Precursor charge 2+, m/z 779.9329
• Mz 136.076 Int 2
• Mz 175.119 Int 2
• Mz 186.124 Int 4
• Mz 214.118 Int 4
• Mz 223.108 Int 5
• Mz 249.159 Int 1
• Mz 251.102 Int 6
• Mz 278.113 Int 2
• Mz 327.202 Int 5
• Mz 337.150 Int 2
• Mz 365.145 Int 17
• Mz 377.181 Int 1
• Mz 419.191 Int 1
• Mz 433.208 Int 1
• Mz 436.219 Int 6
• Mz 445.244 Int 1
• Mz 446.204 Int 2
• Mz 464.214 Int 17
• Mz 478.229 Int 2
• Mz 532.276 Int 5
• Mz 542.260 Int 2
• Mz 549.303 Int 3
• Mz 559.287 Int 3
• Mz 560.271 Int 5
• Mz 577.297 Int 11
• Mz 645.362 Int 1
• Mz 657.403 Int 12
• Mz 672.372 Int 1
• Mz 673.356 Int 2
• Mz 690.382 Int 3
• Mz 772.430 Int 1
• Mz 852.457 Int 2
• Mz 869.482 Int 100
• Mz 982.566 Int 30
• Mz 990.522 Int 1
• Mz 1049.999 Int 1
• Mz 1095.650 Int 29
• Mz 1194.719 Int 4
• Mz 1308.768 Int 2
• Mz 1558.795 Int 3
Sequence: SYNVLIPDQGIALR
Probability: 99%
Modified residues: none
Formula: C70H115N19O21
Calculated monoisotopic mass: 1557.8515 Da
Precursor mass error: -0.2 ppm
Backbone bonds with an ion: 8 of 13
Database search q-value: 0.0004
Observed mass: 1557.851 Da
Order not shown by the fragments: S1-Y2, Q9-L13
Ions assigned: y8 at 869.482, y9 at 982.566, y10 at 1095.650, b4 at 464.214, b3 at 365.145, y6 at 657.403, b5 at 577.297, a4 at 436.219, b2 at 251.102, b5-NH3 at 560.271, a2 at 223.108, int(NVL) at 327.202, y11 at 1194.719, int(NV-CO) at 186.124, int(NV) at 214.118, a5 at 549.303, b6 at 690.382, b5-H2O at 559.287, y12 at 1308.768, imm(Y) at 136.076, b4-H2O at 446.204, y1 at 175.119, a3 at 337.150, int(YN) at 278.113, b6-NH3 at 673.356, y8-NH3 at 852.457, y7 at 772.430, int(YNV) at 377.181, b6-H2O at 672.372

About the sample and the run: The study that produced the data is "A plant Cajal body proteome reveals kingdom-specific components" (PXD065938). organism=Nicotiana benthamiana. Sample details: material: leaf nuclear fractions and isolated Cajal bodies; extract: fluorescence-activated sorted nuclei and particles, crosslink reversed; method: label-free, Orbitrap Exploris 480, top20 HCD; pooled peak list. Digestion protease: trypsin. These are deconvoluted peaks, so an ion of higher charge, the precursor included, can appear at its 1+ m/z.